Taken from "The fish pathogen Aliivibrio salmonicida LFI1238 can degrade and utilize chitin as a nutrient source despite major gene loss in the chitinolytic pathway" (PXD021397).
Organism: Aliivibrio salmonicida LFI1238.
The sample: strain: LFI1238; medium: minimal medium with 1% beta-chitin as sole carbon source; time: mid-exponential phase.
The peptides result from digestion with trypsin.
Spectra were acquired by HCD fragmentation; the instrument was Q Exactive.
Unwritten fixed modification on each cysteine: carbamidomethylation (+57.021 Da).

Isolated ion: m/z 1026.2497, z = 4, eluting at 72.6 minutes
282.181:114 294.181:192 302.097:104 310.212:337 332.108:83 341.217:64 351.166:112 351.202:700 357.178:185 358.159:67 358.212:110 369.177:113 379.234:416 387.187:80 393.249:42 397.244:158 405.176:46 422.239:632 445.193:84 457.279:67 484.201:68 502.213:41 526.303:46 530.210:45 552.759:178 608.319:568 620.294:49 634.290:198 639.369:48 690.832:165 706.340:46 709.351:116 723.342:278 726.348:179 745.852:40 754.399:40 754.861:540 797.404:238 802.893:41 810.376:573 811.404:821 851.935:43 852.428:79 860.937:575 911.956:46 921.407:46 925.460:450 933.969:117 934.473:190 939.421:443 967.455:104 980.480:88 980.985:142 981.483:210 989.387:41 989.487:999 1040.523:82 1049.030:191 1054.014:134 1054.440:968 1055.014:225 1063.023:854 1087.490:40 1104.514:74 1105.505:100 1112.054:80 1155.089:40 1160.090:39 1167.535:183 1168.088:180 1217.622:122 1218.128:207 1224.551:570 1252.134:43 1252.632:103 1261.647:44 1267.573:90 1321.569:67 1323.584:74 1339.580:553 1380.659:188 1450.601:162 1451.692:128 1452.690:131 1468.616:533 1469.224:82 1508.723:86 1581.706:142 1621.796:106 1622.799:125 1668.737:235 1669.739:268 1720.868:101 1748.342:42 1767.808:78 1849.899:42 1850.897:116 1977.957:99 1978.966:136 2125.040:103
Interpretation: KFTAEEFNHYLAGLVEQFPIVSIEDGLDESDWAGFK (99%)
Modifications: none; Elemental formula: C190H273N43O59; Monoisotopic mass: 4100.9684 Da; Precursor error: +0.3 ppm; Source protein: Enolase (eno, B6EKL8); Precursor neutral mass: 4100.970 Da
Labelled peaks:
294.181 y2
302.097 int. EDG
310.212 int. PIV
332.108 int. DES
341.217 int. AGLV
351.202 y3
357.178 int. VEQ
358.159 int. IED
358.212 int. FPI
397.244 int. PIVS
405.176 int. EQF
422.239 y4
445.193 int. SIED
457.279 int. FPIV
552.759 b9^2
608.319 y5
634.290 b10^2
639.369 int. PIVSIE
690.832 b11^2
706.340 b6
723.342 y6
726.348 b12^2
745.852 b13-H2O^2
754.861 b13^2
802.893 b14-NH3^2
810.376 y7
811.404 b14^2
851.935 b15-H2O^2
852.428 b15-NH3^2
860.937 b15^2
921.407 y8-H2O
925.460 b16^2
939.421 y8
967.455 b8
980.480 b17-H2O^2
980.985 b17-H2O^2 M+1
981.483 b17-H2O^2 M+2
989.487 b17^2
1054.014 b18-H2O^2
1054.440 y9
1063.023 b18^2
1087.490 b9-NH3
1104.514 b9
1167.535 y10
1168.088 b20^2
1217.622 b21^2
1218.128 b21^2 M+1
1224.551 y11
1252.134 b22-H2O^2
1252.632 b22-NH3^2
1267.573 b10
1321.569 y12-H2O
1339.580 y12
1380.659 b11
1450.601 y13-H2O
1451.692 b12
1452.690 b12 M+1
1468.616 y13
1508.723 b13
1581.706 y14
1621.796 b14
1622.799 b14 M+1
1668.737 y15
1669.739 y15 M+1
1720.868 b15
1767.808 y16
1849.899 b16
1977.957 b17
1978.966 b17 M+1
2125.040 b18